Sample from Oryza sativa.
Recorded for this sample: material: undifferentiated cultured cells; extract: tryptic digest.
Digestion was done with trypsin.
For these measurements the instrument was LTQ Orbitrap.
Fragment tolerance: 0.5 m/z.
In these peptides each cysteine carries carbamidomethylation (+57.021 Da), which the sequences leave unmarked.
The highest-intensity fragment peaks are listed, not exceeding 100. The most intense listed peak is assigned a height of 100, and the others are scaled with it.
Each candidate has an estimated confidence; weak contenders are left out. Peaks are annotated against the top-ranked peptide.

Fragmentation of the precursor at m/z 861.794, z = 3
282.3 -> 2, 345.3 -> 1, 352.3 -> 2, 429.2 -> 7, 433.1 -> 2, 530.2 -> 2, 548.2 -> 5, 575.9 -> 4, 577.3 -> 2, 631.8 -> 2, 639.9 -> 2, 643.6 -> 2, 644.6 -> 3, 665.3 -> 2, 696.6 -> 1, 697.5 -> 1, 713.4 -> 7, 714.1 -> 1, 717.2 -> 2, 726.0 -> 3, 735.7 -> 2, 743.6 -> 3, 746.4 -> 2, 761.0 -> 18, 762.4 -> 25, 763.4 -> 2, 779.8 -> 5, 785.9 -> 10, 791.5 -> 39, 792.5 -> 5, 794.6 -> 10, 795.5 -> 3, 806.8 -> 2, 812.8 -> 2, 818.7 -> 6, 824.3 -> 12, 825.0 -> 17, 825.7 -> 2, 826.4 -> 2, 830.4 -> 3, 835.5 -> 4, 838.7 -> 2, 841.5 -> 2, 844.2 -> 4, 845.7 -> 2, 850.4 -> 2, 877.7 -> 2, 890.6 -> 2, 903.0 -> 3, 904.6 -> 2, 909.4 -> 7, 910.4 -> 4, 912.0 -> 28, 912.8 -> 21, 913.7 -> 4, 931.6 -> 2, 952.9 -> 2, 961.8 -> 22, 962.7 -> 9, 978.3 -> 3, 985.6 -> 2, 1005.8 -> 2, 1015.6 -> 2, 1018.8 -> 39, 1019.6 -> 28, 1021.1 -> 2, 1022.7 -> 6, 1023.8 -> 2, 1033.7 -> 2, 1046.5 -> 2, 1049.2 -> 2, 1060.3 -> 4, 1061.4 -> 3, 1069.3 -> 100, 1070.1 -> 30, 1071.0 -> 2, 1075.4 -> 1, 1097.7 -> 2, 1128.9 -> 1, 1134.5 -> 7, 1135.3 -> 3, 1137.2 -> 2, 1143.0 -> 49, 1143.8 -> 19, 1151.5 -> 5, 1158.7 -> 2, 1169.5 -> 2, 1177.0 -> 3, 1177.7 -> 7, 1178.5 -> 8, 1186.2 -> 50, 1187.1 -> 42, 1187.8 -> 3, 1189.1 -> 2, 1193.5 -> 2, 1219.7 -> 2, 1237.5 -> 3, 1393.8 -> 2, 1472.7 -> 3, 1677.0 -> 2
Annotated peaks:
y(6)+ 794.6
y(7)+ +D 909.4
y(8)+ +L 1022.7
y(9)++ +K 575.9
y(10)++ +K 639.9
y(14)++ 825.0
y(16)++ +SS 912.0
y(17)++ +V 961.8
y(18)++ +N 1018.8
y(19)++ +T 1069.3
y(20)++ +F 1143.0
y(20)+++ 762.4
y(21)++ +S 1186.2
y(21)+++ 791.5
y(22)+++ +V 824.3
b(5)+ 548.2
b(4)-H2O+ 429.2
b(5)-H2O+ 530.2
b(8)-H2O+ 830.4
b(10)-H2O+ 1046.5
y(6)+ isotope 795.5
y(7)+ isotope 910.4
y(8)+ isotope 1023.8
Candidate: (ac)-AVSFTNVSSEAGLKKLDEYLLTR (very high, 99%)
Mods: acetylation on the N-terminus
Elemental formula: C115H187N29O38
Calculated monoisotopic mass: 2582.3592 Da
Matched intensity: 55%
Cleavages seen: 13 of 22
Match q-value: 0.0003
Neutral mass: 2582.360 Da
Residues whose order the peaks leave open: E10-L13, E18-R23